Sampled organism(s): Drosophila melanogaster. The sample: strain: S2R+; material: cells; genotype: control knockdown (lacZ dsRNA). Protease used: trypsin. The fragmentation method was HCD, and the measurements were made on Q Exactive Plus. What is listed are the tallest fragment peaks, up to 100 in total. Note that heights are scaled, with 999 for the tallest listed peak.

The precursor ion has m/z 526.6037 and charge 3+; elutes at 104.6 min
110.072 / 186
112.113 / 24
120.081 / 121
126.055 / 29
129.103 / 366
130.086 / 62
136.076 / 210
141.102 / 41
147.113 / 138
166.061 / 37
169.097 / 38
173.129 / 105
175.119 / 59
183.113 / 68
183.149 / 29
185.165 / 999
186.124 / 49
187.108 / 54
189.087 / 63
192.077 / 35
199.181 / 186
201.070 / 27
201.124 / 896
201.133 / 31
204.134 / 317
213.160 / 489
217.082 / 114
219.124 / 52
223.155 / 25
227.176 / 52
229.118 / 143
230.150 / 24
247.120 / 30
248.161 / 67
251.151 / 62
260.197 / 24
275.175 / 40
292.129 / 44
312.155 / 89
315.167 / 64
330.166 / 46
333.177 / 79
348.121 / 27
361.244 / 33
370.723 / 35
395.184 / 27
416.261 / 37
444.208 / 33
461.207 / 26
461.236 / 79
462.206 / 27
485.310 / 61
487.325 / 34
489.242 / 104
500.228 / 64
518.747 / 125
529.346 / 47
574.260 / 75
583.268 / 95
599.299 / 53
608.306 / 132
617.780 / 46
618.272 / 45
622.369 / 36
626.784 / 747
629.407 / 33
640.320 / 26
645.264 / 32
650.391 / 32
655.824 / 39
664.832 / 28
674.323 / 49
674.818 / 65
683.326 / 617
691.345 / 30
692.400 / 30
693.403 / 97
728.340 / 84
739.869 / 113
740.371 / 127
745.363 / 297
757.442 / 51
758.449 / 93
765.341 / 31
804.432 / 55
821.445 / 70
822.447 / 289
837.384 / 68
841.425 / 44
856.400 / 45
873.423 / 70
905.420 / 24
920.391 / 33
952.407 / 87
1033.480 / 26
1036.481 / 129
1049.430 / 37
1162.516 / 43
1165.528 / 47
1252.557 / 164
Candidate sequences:
1. VLISEYQHFQEGK, probability 99%
Elemental formula: C72H108N18O22 | Error: +0.5 ppm | Cleavages seen: 12 of 12 | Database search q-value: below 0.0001 | Stretches of unproven order: none
Matched peaks: 147.11 is y1, 204.13 is y2, 333.18 is y3, 461.24 is y4, 608.31 is y5, 745.36 is y6, 873.42 is y7, 1036.48 is y8, 518.75 is y8 2+, 1165.53 is y9, 583.27 is y9 2+, 1252.56 is y10, 626.78 is y10 2+, 683.33 is y11 2+, 739.87 is y12 2+, 213.16 is b2, 129.10 is y1-H2O, 130.09 is y1-NH3, 186.12 is y2-H2O, 187.11 is y2-NH3, 315.17 is y3-H2O, 444.21 is y4-NH3, 728.34 is y6-NH3, 856.40 is y7-NH3, 574.26 is y9-H2O 2+, 617.78 is y10-H2O 2+, 618.27 is y10-NH3 2+, 674.32 is y11-H2O 2+, 674.82 is y11-NH3 2+, 185.17 is a2, 173.13 is internal IS-CO, 183.11 is internal IS-H2O, 189.09 is internal SE-CO, 199.18 is internal LI-CO, 201.12 is internal IS, 217.08 is internal SE, 227.18 is internal LI, 292.13 is internal YQ, 312.16 is internal ISE-H2O, 330.17 is internal ISE, 110.07 is imm H, 120.08 is imm F, 136.08 is imm Y, 740.37 is y12 2+ isotope